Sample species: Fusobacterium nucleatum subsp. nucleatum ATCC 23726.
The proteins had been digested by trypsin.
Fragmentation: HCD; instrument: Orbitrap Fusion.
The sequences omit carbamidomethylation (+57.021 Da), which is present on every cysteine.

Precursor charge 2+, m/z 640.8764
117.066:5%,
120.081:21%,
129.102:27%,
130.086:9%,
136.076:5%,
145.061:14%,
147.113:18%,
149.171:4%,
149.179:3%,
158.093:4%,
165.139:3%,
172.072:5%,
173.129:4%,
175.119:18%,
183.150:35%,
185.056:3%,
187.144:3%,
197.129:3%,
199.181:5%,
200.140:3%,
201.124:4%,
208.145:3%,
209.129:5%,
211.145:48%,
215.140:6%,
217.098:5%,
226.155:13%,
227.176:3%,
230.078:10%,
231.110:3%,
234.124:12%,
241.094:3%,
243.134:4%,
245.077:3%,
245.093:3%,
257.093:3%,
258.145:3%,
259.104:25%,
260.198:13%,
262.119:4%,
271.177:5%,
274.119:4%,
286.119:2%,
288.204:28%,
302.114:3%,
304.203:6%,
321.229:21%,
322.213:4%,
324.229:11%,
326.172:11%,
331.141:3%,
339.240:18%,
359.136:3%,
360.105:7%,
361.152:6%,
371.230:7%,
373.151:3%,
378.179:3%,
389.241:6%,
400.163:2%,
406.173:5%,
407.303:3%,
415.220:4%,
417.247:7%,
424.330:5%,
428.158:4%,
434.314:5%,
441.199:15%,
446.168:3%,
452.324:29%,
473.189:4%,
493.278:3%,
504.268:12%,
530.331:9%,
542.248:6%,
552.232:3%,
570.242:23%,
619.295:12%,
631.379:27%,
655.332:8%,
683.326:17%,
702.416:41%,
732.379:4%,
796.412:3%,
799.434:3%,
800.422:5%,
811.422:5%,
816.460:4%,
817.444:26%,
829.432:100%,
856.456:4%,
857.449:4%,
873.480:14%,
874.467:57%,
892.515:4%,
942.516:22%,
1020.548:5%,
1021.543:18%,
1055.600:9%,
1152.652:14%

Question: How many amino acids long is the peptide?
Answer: A total of 11 residues.

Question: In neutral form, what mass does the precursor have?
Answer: The value is 1279.738 Da, the product of (m/z − 1.00728) and 2.

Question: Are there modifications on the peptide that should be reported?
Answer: Modifications to report: none.

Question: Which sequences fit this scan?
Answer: KPIIPIDDELK
How sure: almost certain

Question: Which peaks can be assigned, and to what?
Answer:
mz,ion
147.11,y1
260.20,y2
389.24,y3
504.27,y4
619.30,y5
732.38,y6
829.43,y7
415.22,y7++
942.52,y8
1055.60,y9
1152.65,y10
226.16,b2
339.24,b3
452.32,b4
892.52,b8
129.10,y1-H2O
130.09,y1-NH3
371.23,y3-H2O
811.42,y7-H2O
208.15,b2-H2O
209.13,b2-NH3
321.23,b3-H2O
322.21,b3-NH3
434.31,b4-H2O
424.33,a4
324.23,int. PII
326.17,int. PID
360.11,int. DDE
441.20,int. PIDD
473.19,int. IDDE
570.24,int. PIDDE
683.33,int. PIDDEL

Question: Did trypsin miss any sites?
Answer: No missed sites.

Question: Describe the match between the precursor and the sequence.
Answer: m/z calculated: 640.8767. Resulting error: -0.4 ppm.